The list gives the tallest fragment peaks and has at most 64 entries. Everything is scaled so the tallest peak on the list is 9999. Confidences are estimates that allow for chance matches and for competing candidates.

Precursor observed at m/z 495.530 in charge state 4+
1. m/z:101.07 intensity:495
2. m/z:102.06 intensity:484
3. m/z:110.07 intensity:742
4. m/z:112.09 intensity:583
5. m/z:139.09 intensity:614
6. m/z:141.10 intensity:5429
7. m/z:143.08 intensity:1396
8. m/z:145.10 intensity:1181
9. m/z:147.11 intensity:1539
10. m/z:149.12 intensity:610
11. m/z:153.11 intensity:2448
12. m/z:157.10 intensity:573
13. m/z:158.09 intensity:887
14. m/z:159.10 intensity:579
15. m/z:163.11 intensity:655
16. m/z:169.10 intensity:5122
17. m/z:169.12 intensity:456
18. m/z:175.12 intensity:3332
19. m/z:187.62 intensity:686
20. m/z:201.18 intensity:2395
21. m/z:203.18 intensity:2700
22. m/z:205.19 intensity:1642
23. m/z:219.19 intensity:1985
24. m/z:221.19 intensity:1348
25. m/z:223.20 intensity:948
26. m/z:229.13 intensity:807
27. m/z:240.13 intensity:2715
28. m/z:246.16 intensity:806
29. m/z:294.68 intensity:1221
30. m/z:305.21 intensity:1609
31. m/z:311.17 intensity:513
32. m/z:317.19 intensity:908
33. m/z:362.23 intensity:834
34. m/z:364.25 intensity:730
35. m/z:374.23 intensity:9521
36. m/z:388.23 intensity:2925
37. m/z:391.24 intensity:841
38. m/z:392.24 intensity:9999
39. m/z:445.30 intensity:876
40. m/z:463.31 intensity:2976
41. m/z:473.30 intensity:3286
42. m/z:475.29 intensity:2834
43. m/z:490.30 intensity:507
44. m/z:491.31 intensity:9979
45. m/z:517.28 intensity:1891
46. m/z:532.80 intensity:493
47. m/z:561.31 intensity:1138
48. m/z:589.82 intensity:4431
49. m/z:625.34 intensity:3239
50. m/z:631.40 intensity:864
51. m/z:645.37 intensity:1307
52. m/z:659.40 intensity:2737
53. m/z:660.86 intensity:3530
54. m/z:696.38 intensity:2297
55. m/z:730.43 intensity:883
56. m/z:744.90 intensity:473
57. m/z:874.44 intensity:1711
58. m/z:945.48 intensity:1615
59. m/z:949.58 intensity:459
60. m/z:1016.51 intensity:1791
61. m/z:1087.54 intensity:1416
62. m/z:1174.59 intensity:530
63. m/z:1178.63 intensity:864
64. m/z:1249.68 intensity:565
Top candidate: (itraq8)-SVPAAAGGDK(itraq8)EAAAR
Probability correct: 0.99
Molecular formula: C70[13C]14H143N25[15N]2O27 | Theoretical neutral mass: 1978.1057 Da | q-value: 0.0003 | Stretches of unproven order: none
Peak annotations: 102.06 -> immonium E, 112.09 -> immonium R-NH3, 141.10 -> internal PA-CO, 143.08 -> internal AA, 158.09 -> y1-NH3+, 169.10 -> internal PA, 175.12 -> y1+, 229.13 -> y2-NH3+, 240.13 -> internal PAA, 246.16 -> y2+, 317.19 -> y3+, 364.25 -> a1+, 388.23 -> y4+, 392.24 -> b1+, 463.31 -> a2+, 473.30 -> b2-H2O+, 475.29 -> y6++, 491.31 -> b2+, 517.28 -> y5+, 532.80 -> y7++, 561.31 -> y8++, 589.82 -> y9++, 625.34 -> y10++, 631.40 -> a4+, 659.40 -> b4+, 660.86 -> y11++, 696.38 -> y12++, 730.43 -> b5+, 744.90 -> y13++, 949.58 -> y6+, 1178.63 -> y9+, 1249.68 -> y10+

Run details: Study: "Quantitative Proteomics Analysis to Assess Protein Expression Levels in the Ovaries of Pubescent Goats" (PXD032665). The sample was taken from Capra hircus. The sample: strain: Anhui white goat; material: ovary; itraq mix: prepubertal and pubertal ovaries. Peptides were generated by digestion with trypsin. Measurements were performed with Q Exactive HF as the instrument.